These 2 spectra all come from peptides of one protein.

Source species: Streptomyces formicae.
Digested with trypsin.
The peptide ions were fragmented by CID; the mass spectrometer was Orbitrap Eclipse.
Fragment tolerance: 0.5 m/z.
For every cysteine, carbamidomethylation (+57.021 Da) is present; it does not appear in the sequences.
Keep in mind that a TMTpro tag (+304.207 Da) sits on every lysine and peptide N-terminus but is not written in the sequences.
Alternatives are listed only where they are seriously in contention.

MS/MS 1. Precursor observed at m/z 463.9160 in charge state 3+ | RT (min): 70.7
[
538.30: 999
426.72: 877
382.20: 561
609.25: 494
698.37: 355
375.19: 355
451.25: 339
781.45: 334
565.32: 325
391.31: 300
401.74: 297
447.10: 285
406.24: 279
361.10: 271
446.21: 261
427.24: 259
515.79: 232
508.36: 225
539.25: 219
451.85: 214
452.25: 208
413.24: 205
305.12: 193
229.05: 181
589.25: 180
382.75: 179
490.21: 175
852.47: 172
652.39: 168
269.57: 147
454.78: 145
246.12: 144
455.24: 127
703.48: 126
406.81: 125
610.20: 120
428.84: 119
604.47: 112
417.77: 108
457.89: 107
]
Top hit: FLSEAYEAR
Estimated confidence: 99%
Annotation: [(538.30, "y4"), (426.72, "b5 2+"), (382.20, "b4-H2O 2+"), (609.25, "y5"), (375.19, "y3"), (781.45, "b4"), (565.32, "b2"), (391.31, "b4 2+"), (508.36, "b6 2+"), (539.25, "y4 M+1"), (413.24, "y7 2+"), (305.12, "y5 2+"), (852.47, "b5"), (652.39, "b3"), (269.57, "y4 2+"), (246.12, "y2"), (610.20, "y5 M+1"), (417.77, "b5-H2O 2+"), (457.89, "prec-H2O 3+")]

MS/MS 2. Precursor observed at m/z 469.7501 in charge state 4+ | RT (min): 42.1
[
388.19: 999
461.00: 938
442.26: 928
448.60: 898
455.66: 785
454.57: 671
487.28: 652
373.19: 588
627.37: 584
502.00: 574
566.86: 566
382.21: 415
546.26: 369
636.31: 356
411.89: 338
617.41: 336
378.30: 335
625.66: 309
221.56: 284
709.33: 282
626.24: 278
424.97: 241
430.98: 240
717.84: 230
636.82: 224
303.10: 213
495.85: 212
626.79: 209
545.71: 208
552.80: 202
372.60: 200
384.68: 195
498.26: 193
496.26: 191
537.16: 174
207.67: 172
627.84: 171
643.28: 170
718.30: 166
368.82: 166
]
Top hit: HYYQVHTGVNPTR
Estimated confidence: 99%
Annotation: [(442.26, "b1"), (487.28, "y4"), (373.19, "y3"), (566.86, "b6 2+"), (636.31, "y11 2+"), (617.41, "b7 2+"), (378.30, "b6 3+"), (221.56, "b1 2+"), (430.98, "b8 3+"), (717.84, "y12 2+"), (303.10, "b2 2+"), (372.60, "y7 2+"), (384.68, "b3 2+"), (498.26, "b5 2+"), (643.28, "y6")]

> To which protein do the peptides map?
Glutathione S-transferase domain protein (KY5_7804c, A0A291QMN9).

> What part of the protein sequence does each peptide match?
FLSEAYEAR (103-111), HYYQVHTGVNPTR (284-296).

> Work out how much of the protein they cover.
Covered: 22 of 342 residues = 6%.